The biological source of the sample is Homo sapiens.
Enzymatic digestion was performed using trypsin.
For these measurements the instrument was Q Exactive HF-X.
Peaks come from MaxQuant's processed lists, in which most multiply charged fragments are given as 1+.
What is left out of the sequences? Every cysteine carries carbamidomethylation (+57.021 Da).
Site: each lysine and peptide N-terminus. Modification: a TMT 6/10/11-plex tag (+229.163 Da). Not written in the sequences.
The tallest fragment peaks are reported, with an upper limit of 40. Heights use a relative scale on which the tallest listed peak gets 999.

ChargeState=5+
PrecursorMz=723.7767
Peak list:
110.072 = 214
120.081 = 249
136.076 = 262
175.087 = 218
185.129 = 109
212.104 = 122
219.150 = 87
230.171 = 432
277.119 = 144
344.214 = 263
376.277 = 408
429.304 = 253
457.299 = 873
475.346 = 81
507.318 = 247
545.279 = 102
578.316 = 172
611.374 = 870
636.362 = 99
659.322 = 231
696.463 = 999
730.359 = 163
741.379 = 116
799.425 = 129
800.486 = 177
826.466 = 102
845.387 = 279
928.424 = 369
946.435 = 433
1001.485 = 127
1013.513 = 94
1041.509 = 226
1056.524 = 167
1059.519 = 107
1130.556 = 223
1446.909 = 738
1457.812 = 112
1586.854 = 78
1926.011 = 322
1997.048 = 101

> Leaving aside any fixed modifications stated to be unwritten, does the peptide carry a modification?
No, none to report.

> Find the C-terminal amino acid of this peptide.
K, lysine.

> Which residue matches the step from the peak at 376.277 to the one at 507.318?
The interval measures 131.041 and matches methionine (M), residue mass 131.040.

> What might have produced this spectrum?
AEDNADTLALVFEAPNQEKVSDYEMK
Confidence: 99%

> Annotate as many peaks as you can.
y(1) at 376.277; y(2) at 507.318; y(3) at 636.362; y(4) at 799.425; y(6) at 1001.485; y(8) at 1457.812; y(9) at 1586.854; y(12) at 1926.011; y(13) at 1997.048; b(3) at 545.279; b(4) at 659.322; b(5) at 730.359; b(6) at 845.387; b(7) at 946.435; b(8) at 1059.519; b(9) at 1130.556; b(7)-H2O at 928.424; b(8)-H2O at 1041.509; LA internal at 185.129; PN internal at 212.104; FE internal at 277.119; PNQEK internal at 826.466; imm. F at 120.081; imm. Y at 136.076; whole tag at 230.171

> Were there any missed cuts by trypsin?
The peptide has 1, after K19.

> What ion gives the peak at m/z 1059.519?
Identity of m/z 1059.519: b(8) - the first 8 residues (AEDNADTL), charge 1+.